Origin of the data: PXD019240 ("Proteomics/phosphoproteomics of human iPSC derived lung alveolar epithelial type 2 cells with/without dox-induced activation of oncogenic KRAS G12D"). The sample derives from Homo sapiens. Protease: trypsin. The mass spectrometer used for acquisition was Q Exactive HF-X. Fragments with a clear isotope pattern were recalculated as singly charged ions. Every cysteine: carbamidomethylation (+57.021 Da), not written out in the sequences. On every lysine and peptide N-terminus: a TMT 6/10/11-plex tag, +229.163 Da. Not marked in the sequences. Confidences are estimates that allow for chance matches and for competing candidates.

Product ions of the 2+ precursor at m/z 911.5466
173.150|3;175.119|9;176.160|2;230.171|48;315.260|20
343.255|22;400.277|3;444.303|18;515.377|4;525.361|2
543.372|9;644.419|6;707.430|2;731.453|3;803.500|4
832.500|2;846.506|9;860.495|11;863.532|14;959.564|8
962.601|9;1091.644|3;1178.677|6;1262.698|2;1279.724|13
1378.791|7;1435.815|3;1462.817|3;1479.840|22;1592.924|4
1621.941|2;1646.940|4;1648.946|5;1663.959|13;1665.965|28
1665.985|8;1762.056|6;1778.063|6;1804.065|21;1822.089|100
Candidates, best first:
  ITVTSEVPFSKR [very high, 99%]
Modifications: only the fixed ones
Elemental formula: C77[13C]8H142N18[15N]2O23
Theoretical neutral mass: 1821.0766 Da
Explained intensity: 75%
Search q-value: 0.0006
Organism: Homo sapiens
Neutral mass: 1821.079 Da
Stretches of unproven order: P8-K11
Fragment assignments:
  1822.089 precursor
  230.171 tag ion
  343.255 b1
  1479.840 y11
  315.260 a1
  444.303 b2
  863.532 y5
  1279.724 y9
  860.495 b6
  175.119 y1
  543.372 b3
  962.601 y6
  846.506 y5-NH3
  959.564 b7
  1378.791 y10
  1178.677 y8
  644.419 b4
  515.377 a3
  731.453 b5
  1091.644 y7
  1462.817 y11-NH3
  525.361 b3-H2O
  832.500 a6
  1262.698 y9-NH3